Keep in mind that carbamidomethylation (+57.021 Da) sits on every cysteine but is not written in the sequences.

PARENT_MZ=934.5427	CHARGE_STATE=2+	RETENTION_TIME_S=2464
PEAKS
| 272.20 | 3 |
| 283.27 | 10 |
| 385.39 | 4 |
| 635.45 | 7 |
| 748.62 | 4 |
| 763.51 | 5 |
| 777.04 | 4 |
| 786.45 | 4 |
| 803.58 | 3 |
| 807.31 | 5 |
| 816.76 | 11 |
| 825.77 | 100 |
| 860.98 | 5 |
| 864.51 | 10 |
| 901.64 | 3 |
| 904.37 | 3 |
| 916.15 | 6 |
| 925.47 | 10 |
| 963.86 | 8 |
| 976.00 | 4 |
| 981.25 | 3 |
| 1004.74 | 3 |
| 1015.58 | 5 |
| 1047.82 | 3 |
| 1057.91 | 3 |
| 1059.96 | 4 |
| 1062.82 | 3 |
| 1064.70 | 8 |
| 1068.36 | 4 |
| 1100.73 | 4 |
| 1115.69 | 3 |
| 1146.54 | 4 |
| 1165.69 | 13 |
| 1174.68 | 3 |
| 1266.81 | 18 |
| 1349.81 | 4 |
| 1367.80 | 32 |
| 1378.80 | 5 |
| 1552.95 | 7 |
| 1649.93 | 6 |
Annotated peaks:
* 272.20 = y2
* 385.39 = y3
* 635.45 = y5
* 748.62 = y13(2+)
* 763.51 = y6
* 777.04 = y14(2+)
* 786.45 = b8-H2O
* 816.76 = y15-H2O(2+)
* 825.77 = y15(2+)
* 860.98 = y16(2+)
* 864.51 = y7
* 925.47 = precursor-H2O(2+)
* 1004.74 = b10
* 1064.70 = y9
* 1165.69 = y10
* 1266.81 = y11
* 1349.81 = y12-H2O
* 1367.80 = y12
* 1552.95 = y14
* 1649.93 = y15
Putative peptide: FAPGKTTTTVTKHILPR [0.99]
Modifications: none
Chemical formula: C85H142N24O23
Precursor mass error: +1.5 ppm
Backbone bonds with an ion: 13 of 16
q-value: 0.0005

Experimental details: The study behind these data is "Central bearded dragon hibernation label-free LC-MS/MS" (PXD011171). Sampled organism(s): Pogona vitticeps. Protease for the digest: trypsin. Mass spectrometer used: Orbitrap Fusion Lumos. MS2 resolution: low (0.5 m/z tolerance).